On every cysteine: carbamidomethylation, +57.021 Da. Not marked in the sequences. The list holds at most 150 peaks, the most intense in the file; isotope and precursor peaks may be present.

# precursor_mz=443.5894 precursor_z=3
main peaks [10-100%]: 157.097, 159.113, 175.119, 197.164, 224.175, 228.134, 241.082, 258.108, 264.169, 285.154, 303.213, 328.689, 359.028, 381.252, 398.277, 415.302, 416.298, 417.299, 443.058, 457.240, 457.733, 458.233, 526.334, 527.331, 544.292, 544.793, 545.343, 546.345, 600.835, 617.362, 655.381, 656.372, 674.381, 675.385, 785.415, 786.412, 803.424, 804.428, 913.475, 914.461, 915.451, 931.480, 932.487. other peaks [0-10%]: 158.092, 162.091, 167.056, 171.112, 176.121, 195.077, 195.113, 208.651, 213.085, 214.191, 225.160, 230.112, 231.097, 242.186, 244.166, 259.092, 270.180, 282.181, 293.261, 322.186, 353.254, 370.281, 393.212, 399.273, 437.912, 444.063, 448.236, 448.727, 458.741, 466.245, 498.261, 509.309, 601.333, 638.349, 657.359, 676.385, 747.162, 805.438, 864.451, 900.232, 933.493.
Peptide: no confident match

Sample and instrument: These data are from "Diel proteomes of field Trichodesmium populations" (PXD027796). Sample conditions: organism: Trichodesmium; material: colonies of mixed morphology; setting: open ocean surface, subtropical Atlantic; extract: SDS protein extract, tryptic digest. Digestion enzyme: trypsin. MS/MS acquired on Q Exactive HF.